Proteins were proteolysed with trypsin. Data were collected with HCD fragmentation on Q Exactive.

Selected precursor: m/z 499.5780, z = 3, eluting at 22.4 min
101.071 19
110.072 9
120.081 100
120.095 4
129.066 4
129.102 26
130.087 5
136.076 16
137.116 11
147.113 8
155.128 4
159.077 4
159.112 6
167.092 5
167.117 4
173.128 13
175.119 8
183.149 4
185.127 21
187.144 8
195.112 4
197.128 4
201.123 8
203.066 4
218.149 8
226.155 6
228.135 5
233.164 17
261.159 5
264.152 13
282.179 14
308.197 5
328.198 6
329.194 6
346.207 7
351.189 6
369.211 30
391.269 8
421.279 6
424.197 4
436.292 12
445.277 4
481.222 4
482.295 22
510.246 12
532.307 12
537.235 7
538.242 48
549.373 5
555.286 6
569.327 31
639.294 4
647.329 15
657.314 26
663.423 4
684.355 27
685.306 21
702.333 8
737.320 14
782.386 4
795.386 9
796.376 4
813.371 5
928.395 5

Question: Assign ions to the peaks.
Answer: 185.127 y1 +R(+10.01), 282.179 y2 +P, 369.211 y3 +S, 482.295 y4 +L, 569.327 y5 +S, 684.355 y6 +D, 424.197 b3 +R(+10.01)PC(+57.02), 481.222 b4 +G, 538.242 b5 +G, 685.306 b6 +F, 813.371 b7 +Q, 928.395 b8 +D, 167.117 y1-H2O, 795.386 y7-NH3, 510.246 a5, 657.314 a6, 173.128 int(SL-CO), 201.123 int(SL), 203.066 int(DS), 101.071 Q immonium, 120.081 F immonium

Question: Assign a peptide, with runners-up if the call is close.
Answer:
  R(+10.01)PC(+57.02)GGFQDSLSPR(+10.01) - confident

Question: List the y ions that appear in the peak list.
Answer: y1, y2, y3, y4, y5 and y6.